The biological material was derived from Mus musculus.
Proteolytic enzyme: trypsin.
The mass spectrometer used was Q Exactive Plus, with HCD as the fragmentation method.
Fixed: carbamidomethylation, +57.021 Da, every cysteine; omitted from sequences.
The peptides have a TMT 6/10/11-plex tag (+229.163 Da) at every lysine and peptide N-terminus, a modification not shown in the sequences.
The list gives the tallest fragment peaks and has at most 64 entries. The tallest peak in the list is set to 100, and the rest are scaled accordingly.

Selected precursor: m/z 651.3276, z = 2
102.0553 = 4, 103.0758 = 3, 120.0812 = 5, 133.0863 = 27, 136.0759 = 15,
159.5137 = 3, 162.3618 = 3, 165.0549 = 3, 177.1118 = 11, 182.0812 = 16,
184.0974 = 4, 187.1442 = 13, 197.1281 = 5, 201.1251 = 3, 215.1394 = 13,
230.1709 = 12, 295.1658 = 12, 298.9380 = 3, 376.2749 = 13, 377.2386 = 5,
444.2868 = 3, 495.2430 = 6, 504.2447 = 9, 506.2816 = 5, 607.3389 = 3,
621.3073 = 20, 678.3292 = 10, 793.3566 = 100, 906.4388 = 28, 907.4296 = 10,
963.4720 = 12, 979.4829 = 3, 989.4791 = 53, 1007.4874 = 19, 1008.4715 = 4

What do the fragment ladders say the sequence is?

The 2+ precursor ion, m/z 651.3276, has neutral mass 1300.641 Da.

For the b series, read from the N-terminus and start from a proton (1.007):
b1 377.2386: +376.2313 = F with the terminal +229.16
b2 506.2816: +129.0430 = E
b3 621.3073: +115.0257 = D
b4 678.3292: +57.0219 = G
b5 793.3566: +115.0274 = D
b6 906.4388: +113.0822 = L/I
b7 1007.4874: +101.0486 = T
Delta mass, final b ion to full peptide (MH+ minus water): 276.15 = tentatively L/I + Y, order unknown

Putting the steps together: FEDGDLT<gap 276.15>. This is not a full sequence. L stands for leucine or isoleucine, which have the same mass.

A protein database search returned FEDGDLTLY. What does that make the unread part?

LY weighs 276.147, for the gap of 276.15.
The peptide's calculated mass is 1300.639 Da.

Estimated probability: 99%
Fragment annotation: y(1) = 182.08; y(2) = 295.17; b(1) = 377.24; b(2) = 506.28; b(3) = 621.31; b(4) = 678.33; b(5) = 793.36; b(6) = 906.44; b(7) = 1007.49; b(7)-H2O = 989.48; int(LT-CO) = 187.14; int(LT-H2O) = 197.13; int(LT) = 215.14; imm(E) = 102.06; imm(F) = 120.08; imm(Y) = 136.08; tag ion = 230.17